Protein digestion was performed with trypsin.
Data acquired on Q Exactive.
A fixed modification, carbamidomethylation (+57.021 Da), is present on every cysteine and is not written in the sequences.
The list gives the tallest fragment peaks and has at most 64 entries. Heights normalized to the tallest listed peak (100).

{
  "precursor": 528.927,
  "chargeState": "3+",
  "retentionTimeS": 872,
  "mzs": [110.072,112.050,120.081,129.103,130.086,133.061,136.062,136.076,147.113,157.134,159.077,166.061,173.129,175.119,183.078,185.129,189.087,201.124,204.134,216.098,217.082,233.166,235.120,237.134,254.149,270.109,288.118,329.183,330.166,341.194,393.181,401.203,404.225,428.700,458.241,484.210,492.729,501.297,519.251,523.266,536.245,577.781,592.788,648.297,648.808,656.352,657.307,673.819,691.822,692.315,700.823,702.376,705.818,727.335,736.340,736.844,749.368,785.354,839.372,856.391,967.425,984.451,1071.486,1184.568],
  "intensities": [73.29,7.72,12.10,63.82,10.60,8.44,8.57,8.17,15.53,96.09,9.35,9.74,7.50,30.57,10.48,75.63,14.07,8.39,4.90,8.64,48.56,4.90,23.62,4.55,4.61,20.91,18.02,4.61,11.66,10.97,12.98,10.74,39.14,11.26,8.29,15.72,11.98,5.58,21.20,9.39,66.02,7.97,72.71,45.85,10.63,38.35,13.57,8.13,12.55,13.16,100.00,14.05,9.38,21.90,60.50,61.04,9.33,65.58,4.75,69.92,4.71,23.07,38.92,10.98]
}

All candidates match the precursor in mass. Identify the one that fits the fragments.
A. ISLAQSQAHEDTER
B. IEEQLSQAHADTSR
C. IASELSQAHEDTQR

It is C, IASELSQAHEDTQR. Matches (b and y ions) = 4 for A, 3 for B and 19 for C.

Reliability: 99%
Labelled peaks: 700.823 (y12²⁺), 157.134 (a2), 185.129 (b2), 110.072 (immonium H), 592.788 (y10²⁺), 856.391 (y7), 536.245 (y9²⁺), 785.354 (y6), 736.844 (y13²⁺+i), 736.340 (y13²⁺), 217.082 (SE internal), 648.297 (y5), 404.225 (y3), 1071.486 (y9), 175.119 (y1), 984.451 (y8), 727.335 (y13-H2O²⁺), 519.251 (y4), 270.109 (ASE-H2O internal), 288.118 (ASE internal), 484.210 (y8-NH3²⁺), 189.087 (SE-CO internal), 657.307 (y11²⁺), 692.315 (y12-NH3²⁺), 393.181 (y6²⁺), 691.822 (y12-H2O²⁺), 492.729 (y8²⁺), 330.166 (SEL internal), 428.700 (y7²⁺), 1184.568 (y10), 401.203 (b4), 159.077 (AS internal), 216.098 (SQ internal), 201.124 (LS internal), 173.129 (LS-CO internal), 839.372 (y7-NH3), 967.425 (y8-NH3), 329.183 (LSQ internal), 254.149 (b3-H2O)